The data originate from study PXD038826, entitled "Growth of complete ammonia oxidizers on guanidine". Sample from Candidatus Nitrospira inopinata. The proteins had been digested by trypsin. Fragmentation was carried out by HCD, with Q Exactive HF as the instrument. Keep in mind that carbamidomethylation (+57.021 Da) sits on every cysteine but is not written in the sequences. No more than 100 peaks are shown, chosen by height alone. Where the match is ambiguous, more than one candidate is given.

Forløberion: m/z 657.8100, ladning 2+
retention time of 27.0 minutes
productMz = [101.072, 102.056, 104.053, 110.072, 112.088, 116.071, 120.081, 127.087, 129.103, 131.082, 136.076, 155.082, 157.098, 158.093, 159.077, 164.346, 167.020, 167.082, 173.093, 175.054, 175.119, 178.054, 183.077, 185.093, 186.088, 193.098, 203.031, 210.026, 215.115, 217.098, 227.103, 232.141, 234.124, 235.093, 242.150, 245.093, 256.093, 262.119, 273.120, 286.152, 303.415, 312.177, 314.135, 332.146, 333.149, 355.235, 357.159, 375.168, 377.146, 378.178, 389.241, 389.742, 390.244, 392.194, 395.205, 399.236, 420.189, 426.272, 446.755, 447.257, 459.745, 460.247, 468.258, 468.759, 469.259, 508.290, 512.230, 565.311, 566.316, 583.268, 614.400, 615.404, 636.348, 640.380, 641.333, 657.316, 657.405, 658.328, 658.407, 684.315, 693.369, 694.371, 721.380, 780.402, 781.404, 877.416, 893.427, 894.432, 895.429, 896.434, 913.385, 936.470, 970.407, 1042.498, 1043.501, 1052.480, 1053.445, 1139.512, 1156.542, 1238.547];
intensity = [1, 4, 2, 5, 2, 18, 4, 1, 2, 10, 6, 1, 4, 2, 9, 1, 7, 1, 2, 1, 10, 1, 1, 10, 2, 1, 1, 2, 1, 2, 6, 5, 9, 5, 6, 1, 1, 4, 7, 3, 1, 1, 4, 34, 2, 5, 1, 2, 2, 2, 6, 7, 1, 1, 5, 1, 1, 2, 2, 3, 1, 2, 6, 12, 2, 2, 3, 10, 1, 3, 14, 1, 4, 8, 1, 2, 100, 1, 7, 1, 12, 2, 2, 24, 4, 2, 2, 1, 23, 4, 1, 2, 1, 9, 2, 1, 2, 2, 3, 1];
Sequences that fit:
1. SANFDSGAGLYGR (confidence 99%)
Monoisotopic mass: 1313.6000 Da | Explained intensity: 34% | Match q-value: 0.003 | Source protein: Short chain amide porin (NITINOP_2921, A0A0S4KUZ2) | Residues: 184-196 | Protein's organism: Candidatus Nitrospira | Observed mass: 1313.605 Da | Order taken from the database: S1-A2
Peak labels: 112.088 Imm-R-NH3, 120.081 Imm-F, 131.082 a_2, 136.076 Imm-Y, 158.093 y_1-NH3, 159.077 b_2, 175.119 y_1, 186.088 int. GAG, 215.115 y_2-NH3, 232.141 y_2, 242.150 int. AGL, 256.093 b_3-NH3, 273.120 b_3, 377.146 int. NFD, 378.178 y_3-NH3, 392.194 a_4, 395.205 y_3, 420.189 b_4, 508.290 y_4, 565.311 y_5, 566.316 y_5+i, 636.348 y_6, 693.369 y_7, 694.371 y_7+i, 780.402 y_8, 781.404 y_8+i, 877.416 y_9-H2O, 895.429 y_9, 896.434 y_9+i, 1042.498 y_10, 1043.501 y_10+i, 1139.512 y_11-NH3, 1156.542 y_11